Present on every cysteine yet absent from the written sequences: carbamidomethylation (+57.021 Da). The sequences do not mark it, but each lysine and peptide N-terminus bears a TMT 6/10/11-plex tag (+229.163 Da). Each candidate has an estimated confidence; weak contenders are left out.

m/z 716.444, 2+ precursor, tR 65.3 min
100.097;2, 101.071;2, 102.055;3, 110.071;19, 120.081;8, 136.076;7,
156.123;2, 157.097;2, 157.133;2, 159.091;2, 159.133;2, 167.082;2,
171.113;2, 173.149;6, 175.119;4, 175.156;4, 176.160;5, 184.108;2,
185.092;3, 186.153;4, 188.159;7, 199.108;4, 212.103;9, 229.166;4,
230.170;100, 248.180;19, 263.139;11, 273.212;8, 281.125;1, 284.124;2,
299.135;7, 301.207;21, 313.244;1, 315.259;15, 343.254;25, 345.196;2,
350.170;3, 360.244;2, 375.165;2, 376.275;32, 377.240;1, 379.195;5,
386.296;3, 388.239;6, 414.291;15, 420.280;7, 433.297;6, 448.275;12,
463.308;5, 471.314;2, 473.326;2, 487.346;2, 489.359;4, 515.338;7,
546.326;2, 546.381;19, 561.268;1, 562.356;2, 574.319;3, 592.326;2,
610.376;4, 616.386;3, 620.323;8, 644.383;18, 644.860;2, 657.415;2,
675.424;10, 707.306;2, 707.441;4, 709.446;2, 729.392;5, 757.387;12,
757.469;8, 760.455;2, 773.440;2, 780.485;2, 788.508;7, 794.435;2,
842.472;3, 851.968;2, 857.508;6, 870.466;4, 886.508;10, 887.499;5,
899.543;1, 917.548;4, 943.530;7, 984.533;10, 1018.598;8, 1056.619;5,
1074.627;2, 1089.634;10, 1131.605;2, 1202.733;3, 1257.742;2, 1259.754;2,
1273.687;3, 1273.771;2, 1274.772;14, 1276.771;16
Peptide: LATEIEGLK
Match probability: 0.99
Modified residues: only the fixed ones | Formula: C59[13C]8H116N12[15N]2O19 | Monoisotopic mass: 1430.8750 Da | Backbone bonds with an ion: 8 of 8 | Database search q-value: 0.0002
Fragment ions: 102.06 is immonium E | 230.17 is cleaved tag | 315.26 is a1+ | 343.25 is b1+ | 376.28 is y1+ | 386.30 is a2+ | 414.29 is b2+ | 487.35 is a3+ | 489.36 is y2+ | 515.34 is b3+ | 546.38 is y3+ | 616.39 is a4+ | 644.38 is b4+ | 657.42 is y4-H2O+ | 675.42 is y4+ | 707.44 is parent-H2O++ | 757.47 is b5+ | 788.51 is y5+ | 886.51 is b6+ | 899.54 is y6-H2O+ | 917.55 is y6+ | 943.53 is b7+ | 1018.60 is y7+ | 1056.62 is b8+ | 1089.63 is y8+
Probably mixed in: AFPNYFSK (2+, m/z 716.41): 448.28 is b2+ | 463.31 is y2+ | 610.38 is y3+ | 773.44 is y4+ | 984.53 is y6+ | 1131.61 is y7+

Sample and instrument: Species: Oreochromis niloticus niloticus. Recorded for this sample: fraction: 10. Digestion protease: trypsin. Instrument: Q Exactive, HCD.